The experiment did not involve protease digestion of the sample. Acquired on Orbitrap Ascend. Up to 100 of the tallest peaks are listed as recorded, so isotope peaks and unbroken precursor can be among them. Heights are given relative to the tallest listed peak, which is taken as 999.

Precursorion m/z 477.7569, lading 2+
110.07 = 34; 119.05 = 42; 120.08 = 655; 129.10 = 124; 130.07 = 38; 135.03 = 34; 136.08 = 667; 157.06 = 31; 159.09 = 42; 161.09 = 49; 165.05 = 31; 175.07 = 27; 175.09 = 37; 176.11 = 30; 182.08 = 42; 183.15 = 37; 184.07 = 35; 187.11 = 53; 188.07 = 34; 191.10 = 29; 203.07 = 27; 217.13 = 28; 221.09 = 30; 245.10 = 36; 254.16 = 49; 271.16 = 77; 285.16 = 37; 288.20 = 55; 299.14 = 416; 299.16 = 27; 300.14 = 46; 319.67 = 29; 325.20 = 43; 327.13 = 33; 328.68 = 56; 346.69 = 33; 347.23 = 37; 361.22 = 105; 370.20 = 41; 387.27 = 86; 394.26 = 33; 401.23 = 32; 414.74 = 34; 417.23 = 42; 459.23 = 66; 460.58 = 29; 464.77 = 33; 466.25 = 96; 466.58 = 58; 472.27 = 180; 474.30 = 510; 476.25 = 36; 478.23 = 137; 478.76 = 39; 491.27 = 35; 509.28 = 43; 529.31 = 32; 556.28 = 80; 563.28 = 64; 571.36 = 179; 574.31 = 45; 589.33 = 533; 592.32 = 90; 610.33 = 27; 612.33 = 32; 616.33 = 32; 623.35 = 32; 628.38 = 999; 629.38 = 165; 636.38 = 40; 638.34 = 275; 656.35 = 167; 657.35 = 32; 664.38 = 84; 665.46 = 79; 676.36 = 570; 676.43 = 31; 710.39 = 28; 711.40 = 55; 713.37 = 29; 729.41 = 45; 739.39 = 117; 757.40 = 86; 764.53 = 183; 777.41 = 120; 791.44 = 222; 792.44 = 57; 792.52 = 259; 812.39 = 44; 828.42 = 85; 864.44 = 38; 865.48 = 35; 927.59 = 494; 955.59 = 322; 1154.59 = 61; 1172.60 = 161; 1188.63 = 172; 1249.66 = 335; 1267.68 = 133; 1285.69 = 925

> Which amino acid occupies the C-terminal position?
V = valine.

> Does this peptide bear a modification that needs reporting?
No, none.

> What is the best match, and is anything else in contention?
YYGPLRSV (secure, 99%)

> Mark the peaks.
136.08 Y immonium
187.11 y2-H2O
299.14 a2
300.14 a2 isotope
327.13 b2
361.22 y3
474.30 y4
571.36 y5
628.38 y6
629.38 y6 isotope
791.44 y7
792.44 y7 isotope

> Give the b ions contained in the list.
b2.

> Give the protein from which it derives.
Serine/arginine-rich splicing factor 3 (SRSF3, P84103), residues 32 to 39.

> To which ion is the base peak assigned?
The signal at m/z 628.38 is annotated y6: the last 6 residues (GPLRSV), charge 1+.

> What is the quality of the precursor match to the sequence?
Using the theoretical m/z of 477.7558, one obtains an error of +2.3 ppm.